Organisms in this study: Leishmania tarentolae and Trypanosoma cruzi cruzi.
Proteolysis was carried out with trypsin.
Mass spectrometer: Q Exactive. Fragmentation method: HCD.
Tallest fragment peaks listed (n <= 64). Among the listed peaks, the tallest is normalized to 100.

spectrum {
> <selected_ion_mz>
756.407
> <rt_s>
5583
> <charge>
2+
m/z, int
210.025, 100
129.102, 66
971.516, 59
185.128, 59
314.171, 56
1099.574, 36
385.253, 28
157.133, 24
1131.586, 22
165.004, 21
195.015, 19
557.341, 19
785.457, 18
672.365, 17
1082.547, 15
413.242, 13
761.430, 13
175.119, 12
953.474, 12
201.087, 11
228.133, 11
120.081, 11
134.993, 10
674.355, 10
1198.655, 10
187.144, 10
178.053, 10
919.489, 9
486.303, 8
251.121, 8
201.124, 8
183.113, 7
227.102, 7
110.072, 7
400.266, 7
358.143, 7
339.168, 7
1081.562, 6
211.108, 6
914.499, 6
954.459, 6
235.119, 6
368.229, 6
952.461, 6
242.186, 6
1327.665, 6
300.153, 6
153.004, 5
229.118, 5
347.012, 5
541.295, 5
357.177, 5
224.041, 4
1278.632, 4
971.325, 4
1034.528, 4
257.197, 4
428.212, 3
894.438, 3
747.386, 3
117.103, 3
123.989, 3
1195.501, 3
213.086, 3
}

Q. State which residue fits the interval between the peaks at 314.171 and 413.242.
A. It works out to 99.071, which fits valine (V) (residue mass 99.068).

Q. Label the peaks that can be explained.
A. 157.133: a2; 175.119: y1; 185.128: b2; 201.087: internal-AE; 201.124: internal-EV-CO; 211.108: internal-EV-H2O; 228.133: internal-VQ; 229.118: internal-EV; 300.153: internal-AEV; 314.171: b3; 339.168: internal-EVQ-H2O; 357.177: internal-EVQ; 368.229: y3-NH3; 385.253: y3; 413.242: b4; 428.212: internal-AEVQ; 486.303: y4; 541.295: b5; 557.341: y5; 672.365: y6; 785.457: y7; 914.499: y8; 971.516: y9; 1081.562: y10-H2O; 1082.547: y10-NH3; 1099.574: y10; 1198.655: y11; 1327.665: y12

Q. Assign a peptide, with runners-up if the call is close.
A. LAEVQGELDATPIR
Est. probability: 99%

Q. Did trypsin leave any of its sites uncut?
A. None present.